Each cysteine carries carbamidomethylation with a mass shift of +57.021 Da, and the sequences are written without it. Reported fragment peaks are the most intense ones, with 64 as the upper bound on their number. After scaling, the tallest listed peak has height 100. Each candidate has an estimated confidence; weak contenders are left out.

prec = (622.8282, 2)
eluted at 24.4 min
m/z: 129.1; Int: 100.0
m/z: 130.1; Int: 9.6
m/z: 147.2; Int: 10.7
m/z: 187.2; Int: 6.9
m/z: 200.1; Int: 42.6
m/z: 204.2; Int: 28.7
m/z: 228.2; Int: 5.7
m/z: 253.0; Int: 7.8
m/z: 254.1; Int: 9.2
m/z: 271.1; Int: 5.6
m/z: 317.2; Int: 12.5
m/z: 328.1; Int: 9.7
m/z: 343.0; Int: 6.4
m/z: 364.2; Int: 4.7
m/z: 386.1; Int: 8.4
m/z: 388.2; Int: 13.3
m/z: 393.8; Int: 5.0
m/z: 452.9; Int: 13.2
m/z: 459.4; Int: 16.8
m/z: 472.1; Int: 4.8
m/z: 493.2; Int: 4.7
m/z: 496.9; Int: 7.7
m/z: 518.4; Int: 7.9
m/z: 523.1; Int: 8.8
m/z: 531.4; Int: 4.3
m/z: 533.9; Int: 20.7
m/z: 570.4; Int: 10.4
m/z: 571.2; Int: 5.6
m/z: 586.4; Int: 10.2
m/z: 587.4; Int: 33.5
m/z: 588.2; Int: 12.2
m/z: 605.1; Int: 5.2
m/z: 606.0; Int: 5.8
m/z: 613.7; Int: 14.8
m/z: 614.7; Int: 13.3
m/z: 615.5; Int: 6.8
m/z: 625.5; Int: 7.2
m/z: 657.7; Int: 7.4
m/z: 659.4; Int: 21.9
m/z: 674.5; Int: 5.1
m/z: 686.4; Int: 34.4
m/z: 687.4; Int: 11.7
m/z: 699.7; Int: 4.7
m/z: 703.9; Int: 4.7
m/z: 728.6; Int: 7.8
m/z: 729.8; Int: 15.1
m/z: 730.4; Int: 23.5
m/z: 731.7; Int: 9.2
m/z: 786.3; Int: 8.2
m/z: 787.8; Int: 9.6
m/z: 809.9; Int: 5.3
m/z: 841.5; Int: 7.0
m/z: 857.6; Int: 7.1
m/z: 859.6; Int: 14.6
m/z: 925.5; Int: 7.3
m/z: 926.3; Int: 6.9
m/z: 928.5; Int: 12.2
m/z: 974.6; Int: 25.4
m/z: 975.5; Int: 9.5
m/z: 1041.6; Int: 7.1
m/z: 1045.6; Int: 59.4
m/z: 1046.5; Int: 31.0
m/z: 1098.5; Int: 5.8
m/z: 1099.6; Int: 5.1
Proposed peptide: AKADEAAEAALGK
Estimated confidence: very high, 99%
Also possible: none in contention
Molecular formula: C52H89N15O20
Error: +0.8 ppm
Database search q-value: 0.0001
Order taken from the database: A7-E8
Assigned peaks: 147.2 = y1; 204.2 = y2; 317.2 = y3; 388.2 = y4; 459.4 = y5; 659.4 = y7; 730.4 = y8; 859.6 = y9; 974.6 = y10; 1045.6 = y11; 587.4 = y12 2+; 200.1 = b2; 586.4 = b6; 786.3 = b8; 857.6 = b9; 928.5 = b10; 1041.6 = b11; 1098.5 = b12; 129.1 = y1-H2O; 187.2 = y2-NH3; 570.4 = y6-H2O; 841.5 = y9-H2O; 254.1 = b3-NH3; 613.7 = p-H2O 2+; 975.5 = y10 M+1; 1046.5 = y11 M+1; 1099.6 = b12 M+1

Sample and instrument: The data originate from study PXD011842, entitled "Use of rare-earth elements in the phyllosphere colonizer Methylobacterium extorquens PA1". The sample comes from Methylorubrum extorquens PA1. The sample: strain: PA1; material: bacterial cells; setting: in planta (Arabidopsis thaliana phyllosphere). The digesting enzyme was trypsin. Instrument: Orbitrap Fusion (fragmentation by HCD). Fragment tolerance: 0.5 m/z.